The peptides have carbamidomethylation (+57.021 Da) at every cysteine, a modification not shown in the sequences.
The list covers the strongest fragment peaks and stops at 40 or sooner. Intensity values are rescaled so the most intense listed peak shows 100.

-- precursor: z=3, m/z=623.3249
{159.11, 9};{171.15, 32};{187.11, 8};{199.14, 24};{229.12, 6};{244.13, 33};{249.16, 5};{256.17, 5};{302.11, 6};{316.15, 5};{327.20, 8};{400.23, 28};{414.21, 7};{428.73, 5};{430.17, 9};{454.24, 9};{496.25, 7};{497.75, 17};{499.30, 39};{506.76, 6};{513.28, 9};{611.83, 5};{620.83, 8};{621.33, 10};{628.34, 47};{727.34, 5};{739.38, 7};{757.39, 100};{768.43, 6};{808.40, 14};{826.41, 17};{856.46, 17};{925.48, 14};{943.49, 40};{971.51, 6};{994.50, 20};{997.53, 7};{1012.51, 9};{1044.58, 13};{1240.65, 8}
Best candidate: VVGAWDPTVSVEEVRPQ, probability 0.99
Mods: none
Molecular formula: C83H130N22O27
Mass error: +2.8 ppm
Stretches of unproven order: P7-T8, P16-Q17
What each peak is: y6 757.39; y5 628.34; y8 943.49; y4 499.30; y2 244.13; a2 171.15; y3 400.23; b2 199.14; b10-H2O 994.50; y7 856.46; b8 826.41; b8-H2O 808.40; b9 925.48; y11 2+ iso1 621.33; int VS-CO 159.11; b10 1012.51; b5 513.28; int GAWD 430.17; y11 1240.65; y11 2+ 620.83; int VS 187.11; b4 327.20; y6-H2O 739.38; int VGAW 414.21; int WD 302.11; int VE 229.12; b3 256.17; y11-H2O 2+ 611.83; int SVE 316.15; y7 2+ 428.73

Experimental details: Species of origin: Homo sapiens. Fragment ions were generated by HCD.